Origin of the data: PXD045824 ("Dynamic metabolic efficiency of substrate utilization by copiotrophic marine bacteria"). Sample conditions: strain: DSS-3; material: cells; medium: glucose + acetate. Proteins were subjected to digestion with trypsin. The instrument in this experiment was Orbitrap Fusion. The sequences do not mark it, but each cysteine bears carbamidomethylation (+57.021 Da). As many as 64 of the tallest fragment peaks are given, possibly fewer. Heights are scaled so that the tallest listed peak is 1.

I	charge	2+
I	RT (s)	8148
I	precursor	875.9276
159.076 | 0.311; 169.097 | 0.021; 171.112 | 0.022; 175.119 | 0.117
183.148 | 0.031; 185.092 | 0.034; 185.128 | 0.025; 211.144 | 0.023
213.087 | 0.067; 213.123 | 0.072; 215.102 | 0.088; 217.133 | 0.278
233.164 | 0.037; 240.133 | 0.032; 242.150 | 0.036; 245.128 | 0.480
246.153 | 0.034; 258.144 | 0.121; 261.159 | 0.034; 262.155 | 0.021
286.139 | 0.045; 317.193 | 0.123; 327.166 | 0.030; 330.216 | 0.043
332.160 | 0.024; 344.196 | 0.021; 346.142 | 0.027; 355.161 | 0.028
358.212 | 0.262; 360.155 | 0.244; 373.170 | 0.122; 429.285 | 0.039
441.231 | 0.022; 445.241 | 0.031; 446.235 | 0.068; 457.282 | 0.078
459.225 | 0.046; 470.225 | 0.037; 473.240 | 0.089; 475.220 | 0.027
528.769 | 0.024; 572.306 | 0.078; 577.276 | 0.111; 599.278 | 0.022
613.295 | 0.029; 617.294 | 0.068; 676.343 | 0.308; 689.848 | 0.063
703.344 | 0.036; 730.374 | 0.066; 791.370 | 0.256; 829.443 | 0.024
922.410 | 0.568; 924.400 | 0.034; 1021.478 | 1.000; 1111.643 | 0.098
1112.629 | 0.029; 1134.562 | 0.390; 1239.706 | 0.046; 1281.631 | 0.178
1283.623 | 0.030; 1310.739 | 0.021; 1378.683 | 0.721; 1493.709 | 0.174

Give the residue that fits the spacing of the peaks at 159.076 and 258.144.
The gap is 99.068, which matches valine (V), residue mass 99.068.

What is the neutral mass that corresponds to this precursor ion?
1749.841 Da. Working: subtract the proton mass 1.00728 from the m/z, then multiply by 2.

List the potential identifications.
SAVDPFIVMDVMEAAR, probability 99%

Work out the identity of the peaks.
- 175.12: y1
- 246.15: y2
- 317.19: y3
- 446.24: y4
- 577.28: y5
- 676.34: y6
- 791.37: y7
- 922.41: y8
- 1021.48: y9
- 1134.56: y10
- 1281.63: y11
- 1378.68: y12
- 689.85: y12^2
- 1493.71: y13
- 159.08: b2
- 258.14: b3
- 373.17: b4
- 470.23: b5
- 617.29: b6
- 730.37: b7
- 829.44: b8
- 240.13: b3-H2O
- 355.16: b4-H2O
- 599.28: b6-H2O
- 171.11: internal AV
- 185.09: internal DP-CO
- 213.09: internal DP
- 215.10: internal VD
- 217.13: internal PF-CO
- 233.16: internal FI-CO
- 245.13: internal PF
- 261.16: internal FI
- 286.14: internal AVD
- 346.14: internal VMD
- 358.21: internal PFI
- 360.16: internal DPF
- 457.28: internal PFIV
- 459.23: internal VDPF
- 473.24: internal DPFI
- 703.34: internal PFIVMD

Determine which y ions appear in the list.
y1, y2, y3, y4, y5, y6, y7, y8, y9, y10, y11, y12 and y13.

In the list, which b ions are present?
b2, b3, b4, b5, b6, b7 and b8.

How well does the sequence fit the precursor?
-1.3 ppm, based on a calculated m/z of 875.9288.

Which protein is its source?
Aminotransferase (SPO2589, Q5LQA4, Ruegeria pomeroyi), residues 15 to 30.